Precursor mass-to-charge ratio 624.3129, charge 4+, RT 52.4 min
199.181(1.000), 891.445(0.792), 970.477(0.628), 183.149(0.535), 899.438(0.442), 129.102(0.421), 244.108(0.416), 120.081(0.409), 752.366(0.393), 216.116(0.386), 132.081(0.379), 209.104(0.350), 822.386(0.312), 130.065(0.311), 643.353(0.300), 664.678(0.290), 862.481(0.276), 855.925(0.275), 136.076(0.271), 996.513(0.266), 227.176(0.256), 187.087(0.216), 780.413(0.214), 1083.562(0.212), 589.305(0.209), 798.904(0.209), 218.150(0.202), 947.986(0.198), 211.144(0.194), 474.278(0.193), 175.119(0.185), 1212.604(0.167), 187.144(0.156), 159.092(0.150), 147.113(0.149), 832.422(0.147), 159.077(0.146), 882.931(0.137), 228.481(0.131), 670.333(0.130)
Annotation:
- 175.119: y1 +R
- 159.092: imm(W)
Call: REMLPGALHGELHPSEGPWGAPR
Confidence: 50%
Could also be: something unlisted (prob. 50%)

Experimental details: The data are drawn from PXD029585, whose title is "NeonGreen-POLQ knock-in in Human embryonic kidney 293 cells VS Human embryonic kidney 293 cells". The biological material was derived from Homo sapiens. The sample: strain: HEK-293T; material: nuclear extract; extract: mNeonGreen-Trap immunoprecipitation. Protease: trypsin. Mass spectrometer: Orbitrap Exploris 480. Fragmentation method: HCD.